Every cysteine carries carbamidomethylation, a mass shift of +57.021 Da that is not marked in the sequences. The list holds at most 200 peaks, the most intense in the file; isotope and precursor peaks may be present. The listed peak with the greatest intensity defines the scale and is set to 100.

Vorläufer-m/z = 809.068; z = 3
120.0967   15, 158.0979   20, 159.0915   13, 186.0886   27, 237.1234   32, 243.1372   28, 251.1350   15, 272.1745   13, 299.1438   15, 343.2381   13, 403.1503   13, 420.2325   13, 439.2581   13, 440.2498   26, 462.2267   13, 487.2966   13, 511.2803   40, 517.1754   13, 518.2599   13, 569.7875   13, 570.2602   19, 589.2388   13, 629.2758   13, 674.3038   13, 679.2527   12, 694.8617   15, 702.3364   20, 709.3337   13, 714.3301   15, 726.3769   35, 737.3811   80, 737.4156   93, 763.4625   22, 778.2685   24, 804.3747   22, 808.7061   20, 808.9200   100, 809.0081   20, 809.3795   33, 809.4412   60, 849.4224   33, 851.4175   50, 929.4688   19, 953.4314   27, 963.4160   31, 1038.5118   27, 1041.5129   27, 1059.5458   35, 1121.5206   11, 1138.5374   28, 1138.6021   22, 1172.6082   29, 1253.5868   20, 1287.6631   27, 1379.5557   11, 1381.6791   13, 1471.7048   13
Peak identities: y2 +PR 272.1745 | y7 737.4156 | y11 1138.5374 | y11(2+) 569.7875 | y12 +D 1253.5868 | b2 +EI 243.1372 | b6 702.3364 | b7 +F 849.4224 | b9 +PI 1059.5458 | b10 +L 1172.6082 | b11 +D 1287.6631 | b12(2+) +T 694.8617 | y11-17 1121.5206 | b5-18(2+) 299.1438 | b9-18 1041.5129 | int. DTGE 403.1503 | int. PILD 439.2581
Likeliest peptide: EIEKDSFPILDTGENPEAPAPR - probable, 90%
Formula: C106H165N27O38; Calculated mass: 2424.1809 Da; Share of listed intensity explained: 30%; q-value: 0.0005; Observed mass: 2424.182 Da; Order taken from the database: E1-I2, E3-S6, P8-I9, G13-N15, P16-A20, P21-R22

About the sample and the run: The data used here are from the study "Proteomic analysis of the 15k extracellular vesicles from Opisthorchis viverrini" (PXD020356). The sample was taken from Opisthorchis viverrini. The sample: material: extracellular vesicles pelleting at 15,000 g (microvesicles); extract: EV cargo (luminal) proteins. Protease for the digest: trypsin. MS instrument: TripleTOF 6600.